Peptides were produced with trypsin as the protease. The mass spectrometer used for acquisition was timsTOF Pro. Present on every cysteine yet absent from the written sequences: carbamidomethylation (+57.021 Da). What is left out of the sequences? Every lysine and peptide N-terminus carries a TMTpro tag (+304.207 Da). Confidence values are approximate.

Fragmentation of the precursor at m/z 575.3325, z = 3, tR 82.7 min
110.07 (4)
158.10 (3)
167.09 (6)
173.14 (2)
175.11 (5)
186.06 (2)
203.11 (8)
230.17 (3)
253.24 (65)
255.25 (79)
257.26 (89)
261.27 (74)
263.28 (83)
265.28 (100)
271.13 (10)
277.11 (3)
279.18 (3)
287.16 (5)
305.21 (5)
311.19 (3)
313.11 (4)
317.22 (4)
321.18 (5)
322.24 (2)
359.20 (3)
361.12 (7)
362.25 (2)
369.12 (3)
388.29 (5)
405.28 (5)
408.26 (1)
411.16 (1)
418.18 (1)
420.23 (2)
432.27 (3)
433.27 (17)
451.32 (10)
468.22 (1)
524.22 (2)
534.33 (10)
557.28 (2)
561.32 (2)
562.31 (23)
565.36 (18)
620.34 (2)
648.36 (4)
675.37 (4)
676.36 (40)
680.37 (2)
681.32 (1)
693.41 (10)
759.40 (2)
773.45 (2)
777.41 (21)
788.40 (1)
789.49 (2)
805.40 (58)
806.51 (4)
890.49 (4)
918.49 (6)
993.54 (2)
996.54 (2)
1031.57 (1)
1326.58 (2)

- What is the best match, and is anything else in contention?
  QENELLQNK, 0.99

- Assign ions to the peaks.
  * 305.21 = tag ion
* 405.28 = a1
* 433.27 = b1
* 451.32 = y1
* 534.33 = a2
* 562.31 = b2
* 565.36 = y2
* 648.36 = a3
* 676.36 = b3
* 693.41 = y3
* 777.41 = a4
* 789.49 = y4-NH3
* 805.40 = b4
* 806.51 = y4
* 890.49 = a5
* 918.49 = b5
* 1031.57 = b6